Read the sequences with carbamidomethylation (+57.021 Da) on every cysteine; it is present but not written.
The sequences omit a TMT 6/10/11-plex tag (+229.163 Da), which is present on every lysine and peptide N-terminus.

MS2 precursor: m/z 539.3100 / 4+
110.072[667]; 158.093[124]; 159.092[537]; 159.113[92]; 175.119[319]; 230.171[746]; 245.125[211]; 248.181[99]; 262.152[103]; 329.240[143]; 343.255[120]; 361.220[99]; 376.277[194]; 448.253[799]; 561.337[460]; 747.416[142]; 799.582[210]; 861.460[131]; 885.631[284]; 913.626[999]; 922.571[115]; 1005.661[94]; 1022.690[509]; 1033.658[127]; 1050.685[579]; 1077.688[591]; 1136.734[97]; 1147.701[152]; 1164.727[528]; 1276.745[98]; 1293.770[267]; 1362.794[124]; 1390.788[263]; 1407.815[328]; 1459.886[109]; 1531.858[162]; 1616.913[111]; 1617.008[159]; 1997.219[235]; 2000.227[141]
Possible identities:
* IVKNHNENWLSVSR, probability 0.99
Elemental formula: C90[13C]8H158N26[15N]2O26
Theoretical neutral mass: 2153.2111 Da
Matched intensity: 79%
From protein: Rho GTPase-activating protein 35 (ARHGAP35, Q9NRY4)
Position in protein: 284-297
Protein's organism: Homo sapiens
Ion assignments: 913.626 is b(4); 448.253 is y(4); 230.171 is tag ion; 110.072 is immonium H; 1050.685 is b(5); 159.092 is immonium W; 1164.727 is b(6); 1022.690 is a(5); 561.337 is y(5); 1407.815 is b(8); 175.119 is y(1); 885.631 is a(4); 1293.770 is b(7); 1390.788 is b(8)-NH3; 245.125 is y(2)-NH3; 799.582 is b(3); 1147.701 is b(6)-NH3; 747.416 is y(6); 861.460 is y(7); 1033.658 is b(5)-NH3; 158.093 is y(1)-NH3; 343.255 is b(1); 262.152 is y(2); 361.220 is y(3); 1276.745 is b(7)-NH3; 1136.734 is a(6)

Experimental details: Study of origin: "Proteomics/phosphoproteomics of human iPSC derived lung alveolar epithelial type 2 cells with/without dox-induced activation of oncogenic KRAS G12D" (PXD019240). The biological source of the sample is Homo sapiens. The sample: strain: iPSC line with NKX2-1 GFP and SFTPC tdTomato reporters; material: iPSC-derived alveolar epithelial type 2 cells; genotype: doxycycline-inducible KRAS G12D in AAVS1; extract: whole proteome; tmt mix: doxycycline vs vehicle. Proteins were cut into peptides with trypsin. The data come from Q Exactive HF-X. These are deconvoluted peaks, so an ion of higher charge, the precursor included, can appear at its 1+ m/z.